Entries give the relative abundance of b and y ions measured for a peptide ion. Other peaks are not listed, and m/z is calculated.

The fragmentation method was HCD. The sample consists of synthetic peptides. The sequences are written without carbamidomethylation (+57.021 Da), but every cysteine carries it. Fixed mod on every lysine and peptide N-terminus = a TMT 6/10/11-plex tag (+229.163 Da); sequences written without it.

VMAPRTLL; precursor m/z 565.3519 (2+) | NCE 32
```text
132.102=9 (y1)
245.186=22 (y2)
329.239=79 (b1)
346.234=8 (y3)
392.739=88 (b5 2+)
443.263=33 (b6 2+)
460.279=38 (b2)
531.316=93 (b3)
599.388=26 (y5)
670.425=21 (y6)
801.465=100 (y7)
```

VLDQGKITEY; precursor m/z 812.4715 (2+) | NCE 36
```text
329.239=68 (b1)
442.323=26 (b2)
550.347=55 (b6 2+)
557.350=100 (b3)
606.889=26 (b7 2+)
657.413=25 (b8 2+)
685.408=15 (b4)
721.935=29 (b9 2+)
742.430=8 (b5)
882.513=6 (y5)
939.535=15 (y6)
1067.593=28 (y7)
1099.688=2 (b6)
1182.620=14 (y8)
1295.704=20 (y9)
```

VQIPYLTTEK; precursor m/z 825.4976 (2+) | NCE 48
```text
329.239=78 (b1)
376.276=19 (y1)
457.297=100 (b2)
505.318=9 (y2)
570.381=14 (b3)
606.366=8 (y3)
707.414=8 (y4)
820.498=3 (y5)
830.497=2 (b5)
983.561=2 (y6)
1080.614=4 (y7)
```

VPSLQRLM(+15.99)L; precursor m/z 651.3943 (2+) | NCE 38
```text
132.102=1 (y1)
279.137=5 (y2)
329.239=100 (b1)
426.291=1 (b2)
455.787=18 (b6 2+)
487.279=2 (y8 2+)
512.329=4 (b7 2+)
513.323=9 (b3)
585.847=4 (b8 2+)
626.407=13 (b4)
676.381=1 (y5)
754.466=5 (b5)
789.465=1 (y6)
876.497=2 (y7)
910.567=30 (b6)
973.550=30 (y8)
```

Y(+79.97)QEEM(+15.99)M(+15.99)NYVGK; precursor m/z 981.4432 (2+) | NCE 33
```text
376.276=29 (y1)
433.297=100 (y2)
473.200=31 (b1)
532.366=34 (y3)
601.258=18 (b2)
695.429=19 (y4)
730.301=25 (b3)
809.472=17 (y5)
859.344=34 (b4)
956.507=7 (y6)
1006.379=7 (b5)
1103.543=3 (y7)
1153.414=2 (b6)
1232.585=3 (y8)
1267.457=3 (b7)
1430.521=4 (b8)
1489.686=1 (y10)
1529.589=3 (b9)
```